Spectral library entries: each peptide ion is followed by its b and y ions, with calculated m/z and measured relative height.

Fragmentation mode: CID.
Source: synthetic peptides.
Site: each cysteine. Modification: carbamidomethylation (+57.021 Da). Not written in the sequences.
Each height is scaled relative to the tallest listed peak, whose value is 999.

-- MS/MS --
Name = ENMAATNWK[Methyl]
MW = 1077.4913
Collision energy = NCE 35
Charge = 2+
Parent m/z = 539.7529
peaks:
161.128 (10) (y1)
244.093 (80) (b2)
281.653 (80) (y4 2+)
317.171 (10) (y5 2+)
347.208 (130) (y2)
375.133 (80) (b3)
418.210 (110) (y7 2+)
446.170 (90) (b4)
461.251 (300) (y3)
475.232 (20) (y8 2+)
517.208 (90) (b5)
562.298 (999) (y4)
618.255 (10) (b6)
633.336 (899) (y5)
704.373 (440) (y6)
732.298 (20) (b7)
835.413 (180) (y7)

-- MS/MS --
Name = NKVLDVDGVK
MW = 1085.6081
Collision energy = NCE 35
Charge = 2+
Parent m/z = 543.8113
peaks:
243.145 (230) (b2)
303.203 (170) (y3)
342.214 (390) (b3)
418.230 (20) (y4)
455.298 (90) (b4)
486.790 (120) (y9 2+)
517.298 (240) (y5)
570.325 (120) (b5)
632.325 (180) (y6)
669.393 (10) (b6)
745.409 (999) (y7)
784.420 (150) (b7)
844.477 (929) (y8)
940.510 (60) (b9)

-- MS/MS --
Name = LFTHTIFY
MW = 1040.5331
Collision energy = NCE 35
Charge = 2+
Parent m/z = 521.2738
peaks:
182.081 (529) (y1)
261.160 (70) (b2)
329.150 (420) (y2)
340.674 (100) (y5 2+)
357.203 (10) (b6 2+)
430.737 (370) (b7 2+)
442.234 (70) (y3)
464.732 (200) (y7 2+)
499.266 (150) (b4)
600.314 (80) (b5)
713.398 (390) (b6)
781.388 (120) (y6)
860.466 (999) (b7)
928.456 (40) (y7)

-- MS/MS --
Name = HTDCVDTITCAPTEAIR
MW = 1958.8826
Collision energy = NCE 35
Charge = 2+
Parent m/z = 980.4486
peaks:
354.141 (41) (b3)
359.240 (68) (y3)
488.283 (14) (y4)
514.171 (27) (b4)
522.227 (41) (b9 2+)
589.330 (14) (y5)
613.240 (137) (b5)
616.819 (14) (y11 2+)
686.383 (534) (y6)
728.267 (424) (b6)
757.420 (301) (y7)
801.332 (27) (b14 2+)
829.315 (82) (b7)
917.451 (301) (y8)
942.399 (370) (b8)
1018.499 (999) (y9)
1043.446 (96) (b9)
1131.583 (233) (y10)
1203.477 (110) (b10)
1232.630 (657) (y11)
1274.514 (260) (b11)
1347.657 (370) (y12)
1446.726 (110) (y13)
1601.657 (41) (b14)
1606.756 (150) (y14)
1672.694 (27) (b15)
1721.783 (219) (y15)
1785.778 (55) (b16)
1822.831 (41) (y16)

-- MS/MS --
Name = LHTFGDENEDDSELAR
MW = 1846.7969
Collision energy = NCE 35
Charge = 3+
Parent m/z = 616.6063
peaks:
175.119 (20) (y1)
244.645 (31) (y4 2+)
246.156 (173) (y2)
251.150 (61) (b2)
288.161 (20) (y5 2+)
336.161 (31) (b6 2+)
345.674 (20) (y6 2+)
352.198 (41) (b3)
359.240 (367) (y3)
400.682 (51) (b7 2+)
403.188 (41) (y7 2+)
457.704 (224) (b8 2+)
467.709 (61) (y8 2+)
488.283 (306) (y4)
499.266 (122) (b4)
522.225 (693) (b9 2+)
524.731 (224) (y9 2+)
556.288 (41) (b5)
575.315 (438) (y5)
579.739 (785) (b10 2+)
589.252 (82) (y10 2+)
637.252 (245) (b11 2+)
646.766 (10) (y11 2+)
671.315 (224) (b6)
675.276 (31) (y12 2+)
680.768 (224) (b12 2+)
690.342 (510) (y6)
745.289 (296) (b13 2+)
748.810 (31) (y13 2+)
799.334 (61) (y14 2+)
800.357 (296) (b7)
801.831 (235) (b14 2+)
805.369 (999) (y7)
837.350 (245) (b15 2+)
914.400 (173) (b8)
934.411 (122) (y8)
1043.443 (61) (b9)
1048.454 (31) (y9)
1158.470 (20) (b10)

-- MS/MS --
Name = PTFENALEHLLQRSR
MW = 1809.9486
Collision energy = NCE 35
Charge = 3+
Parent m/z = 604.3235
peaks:
199.108 (30) (b2)
418.252 (20) (y3)
455.272 (80) (y7 2+)
475.219 (30) (b4)
519.794 (20) (y8 2+)
576.788 (40) (b10 2+)
589.262 (40) (b5)
611.854 (30) (y10 2+)
660.299 (10) (b6)
668.876 (180) (y11 2+)
733.397 (190) (y12 2+)
775.410 (10) (b13 2+)
806.931 (999) (y13 2+)
857.455 (480) (y14 2+)

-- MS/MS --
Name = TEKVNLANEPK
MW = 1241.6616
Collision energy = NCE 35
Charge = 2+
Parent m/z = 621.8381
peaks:
231.098 (40) (b2)
244.166 (200) (y2)
359.193 (80) (b3)
373.208 (20) (y3)
458.261 (390) (b4)
487.251 (110) (y4)
506.793 (999) (y9 2+)
558.288 (260) (y5)
571.314 (70) (y10 2+)
572.304 (60) (b5)
671.372 (140) (y6)
685.388 (110) (b6)
756.425 (60) (b7)
785.415 (799) (y7)
870.468 (30) (b8)
884.484 (649) (y8)
999.511 (270) (b9)
1012.579 (170) (y9)
1096.563 (20) (b10)

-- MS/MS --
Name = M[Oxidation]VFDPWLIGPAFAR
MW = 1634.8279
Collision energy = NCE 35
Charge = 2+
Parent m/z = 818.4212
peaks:
246.156 (10) (y2)
247.111 (20) (b2)
393.224 (30) (y3)
394.180 (80) (b3)
464.262 (20) (y4)
509.206 (170) (b4)
561.314 (170) (y5)
564.322 (40) (y10 2+)
606.259 (40) (b5)
618.336 (999) (y6)
621.835 (20) (y11 2+)
731.420 (320) (y7)
744.904 (30) (y13 2+)
792.339 (80) (b6)
844.504 (140) (y8)
905.423 (280) (b7)
1018.507 (799) (b8)
1030.583 (40) (y9)
1075.528 (160) (b9)
1127.636 (490) (y10)
1172.581 (30) (b10)
1242.663 (180) (y11)
1243.618 (80) (b11)
1389.731 (130) (y12)
1390.686 (90) (b12)
1461.724 (30) (b13)
1488.800 (20) (y13)

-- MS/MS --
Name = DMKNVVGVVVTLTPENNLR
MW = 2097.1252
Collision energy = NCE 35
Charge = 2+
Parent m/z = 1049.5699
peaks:
402.246 (10) (y3)
471.758 (30) (b9 2+)
489.213 (20) (b4)
516.289 (80) (y4)
521.292 (20) (b10 2+)
529.285 (20) (y9 2+)
571.816 (40) (b11 2+)
588.281 (110) (b5)
628.358 (30) (b12 2+)
645.331 (20) (y5)
678.881 (10) (b13 2+)
687.349 (190) (b6)
706.399 (10) (y13 2+)
742.384 (839) (y6)
744.371 (70) (b7)
755.933 (20) (y14 2+)
791.929 (50) (b15 2+)
805.467 (30) (y15 2+)
843.439 (789) (b8)
848.951 (30) (b16 2+)
905.972 (50) (b17 2+)
926.536 (180) (y17 2+)
942.508 (320) (b9)
956.516 (360) (y8)
962.514 (50) (b18 2+)
992.056 (370) (y18 2+)
1041.576 (230) (b10)
1057.564 (549) (y9)
1142.624 (160) (b11)
1156.632 (609) (y10)
1255.708 (999) (b12)
1354.769 (150) (y12)
1356.755 (410) (b13)
1411.790 (729) (y13)
1510.859 (490) (y14)
1582.851 (50) (b15)
1609.927 (80) (y15)
1723.970 (110) (y16)
1810.937 (10) (b17)
1924.021 (50) (b18)

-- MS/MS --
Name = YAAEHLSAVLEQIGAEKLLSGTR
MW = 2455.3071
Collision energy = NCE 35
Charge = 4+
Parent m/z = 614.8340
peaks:
235.108 (55) (b2)
267.156 (37) (y5 2+)
333.188 (55) (y3)
343.169 (37) (b6 2+)
382.228 (19) (y11 3+)
386.685 (37) (b7 2+)
387.745 (19) (y7 2+)
420.220 (259) (y4)
422.203 (92) (b8 2+)
424.914 (37) (y12 3+)
452.267 (55) (y8 2+)
467.928 (74) (y13 3+)
471.738 (92) (b9 2+)
487.785 (130) (y9 2+)
505.623 (148) (y14 3+)
516.296 (851) (y10 2+)
528.280 (166) (b10 2+)
533.304 (204) (y5)
538.646 (148) (y15 3+)
562.325 (37) (y16 3+)
572.246 (74) (b5)
572.838 (370) (y11 2+)
591.335 (185) (y17 3+)
592.801 (333) (b11 2+)
604.316 (204) (b17 3+)
629.030 (37) (y18 3+)
636.867 (278) (y12 2+)
642.011 (37) (b18 3+)
646.388 (55) (y6)
656.830 (204) (b12 2+)
674.716 (55) (y19 3+)
679.705 (111) (b19 3+)
685.330 (37) (b6)
701.388 (740) (y13 2+)
708.716 (111) (b20 3+)
713.372 (240) (b13 2+)
717.730 (74) (y20 3+)
727.723 (37) (b21 3+)
741.883 (999) (b14 2+)
757.930 (647) (y14 2+)
761.406 (37) (b22 3+)
765.089 (240) (y22 3+)
772.362 (74) (b7)
774.483 (37) (y7)
777.402 (37) (b15 2+)
807.465 (166) (y15 2+)
841.923 (92) (b16 2+)
843.400 (204) (b8)
886.499 (74) (y17 2+)
905.970 (148) (b17 2+)
942.468 (204) (b9)
943.041 (130) (y18 2+)
962.512 (296) (b18 2+)
1055.552 (74) (b10)